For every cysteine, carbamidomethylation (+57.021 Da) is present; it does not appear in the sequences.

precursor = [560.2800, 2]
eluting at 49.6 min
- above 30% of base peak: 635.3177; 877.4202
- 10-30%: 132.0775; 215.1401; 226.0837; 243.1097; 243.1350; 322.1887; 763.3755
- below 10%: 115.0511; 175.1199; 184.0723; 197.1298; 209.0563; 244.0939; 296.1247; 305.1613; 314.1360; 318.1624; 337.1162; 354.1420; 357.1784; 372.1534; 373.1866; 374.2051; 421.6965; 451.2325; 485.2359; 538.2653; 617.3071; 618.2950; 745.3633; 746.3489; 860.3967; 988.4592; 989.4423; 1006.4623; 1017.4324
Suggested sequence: LENQPSEFR
Certainty: confident, 99%
Other contenders: none
Mods: none
Theoretical neutral mass: 1118.5356 Da
Error: +8.8 ppm
Matched intensity: 88%
Observed mass: 1118.545 Da
Residues whose order the peaks leave open: none
Ions assigned:
175.1199,y1+ +R
322.1887,y2+ +F
451.2325,y3+ +E
538.2653,y4+ +S
635.3177,y5+ +P
318.1624,y5++
763.3755,y6+ +Q
877.4202,y7+ +N
1006.4623,y8+ +E
243.1350,b2+ +LE
357.1784,b3+ +N
485.2359,b4+ +Q
305.1613,y2-NH3+
617.3071,y5-H2O+
618.2950,y5-NH3+
745.3633,y6-H2O+
746.3489,y6-NH3+
373.1866,y6-H2O++
860.3967,y7-NH3+
988.4592,y8-H2O+
989.4423,y8-NH3+
215.1401,a2+
226.0837,internal EN-H2O
243.1097,internal NQ
244.0939,internal EN
296.1247,internal PSE-H2O
314.1360,internal PSE
354.1420,internal ENQ-H2O
372.1534,internal ENQ

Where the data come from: The sample was obtained from Homo sapiens. Precursor fragmentation: HCD.